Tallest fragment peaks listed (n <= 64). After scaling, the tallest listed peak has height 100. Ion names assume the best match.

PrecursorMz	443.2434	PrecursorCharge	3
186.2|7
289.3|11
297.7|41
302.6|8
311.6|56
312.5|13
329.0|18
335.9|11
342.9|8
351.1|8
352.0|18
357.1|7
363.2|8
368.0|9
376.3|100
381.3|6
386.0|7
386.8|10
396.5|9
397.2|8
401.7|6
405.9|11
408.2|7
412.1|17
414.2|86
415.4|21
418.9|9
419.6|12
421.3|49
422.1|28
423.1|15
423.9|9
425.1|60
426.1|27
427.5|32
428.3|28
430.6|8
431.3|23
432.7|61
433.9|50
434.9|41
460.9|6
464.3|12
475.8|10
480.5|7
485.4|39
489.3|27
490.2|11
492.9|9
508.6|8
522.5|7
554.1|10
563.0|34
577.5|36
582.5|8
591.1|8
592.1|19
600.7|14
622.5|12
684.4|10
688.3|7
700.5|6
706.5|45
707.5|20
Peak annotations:
- y(2)-H2O, 186.2
- y(5)²⁺, 289.3
- b(5)²⁺, 311.6
- y(3), 351.1
- b(6)²⁺, 376.3
- b(3)-NH3, 397.2
- b(3), 414.2
- b(3)+i, 415.4
- b(7)²⁺, 432.7
- y(4), 464.3
- b(8)-H2O²⁺, 480.5
- b(4), 485.4
- b(8)²⁺, 489.3
- y(9)²⁺, 522.5
- b(9)²⁺, 563.0
- y(5), 577.5
- b(10)-H2O²⁺, 582.5
- b(5), 622.5
- y(6), 706.5
- y(6)+i, 707.5
Putative peptide: RQEAHEILFGK, probability 99%
Formula: C59H94N18O17 | Calculated monoisotopic mass: 1326.7044 Da | From protein: Eukaryotic translation initiation factor 3 subunit 8, putative (Tb10.6k15.2220, Q38AD5) | Species: Trypanosoma brucei | Neutral mass: 1326.708 Da

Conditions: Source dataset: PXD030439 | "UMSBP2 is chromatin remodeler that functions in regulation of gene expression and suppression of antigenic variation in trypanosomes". Species sampled: Trypanosoma brucei. Sample conditions: material: cell lysate; treatment: affinity pull-down with TbUMSBP2 bait; extract: high-salt eluate, SDS-PAGE gel band, tryptic digest. Protein cleavage by trypsin. MS2 spectra: CID, acquired on LTQ Orbitrap. Expect fragment mass errors of up to 0.5 m/z.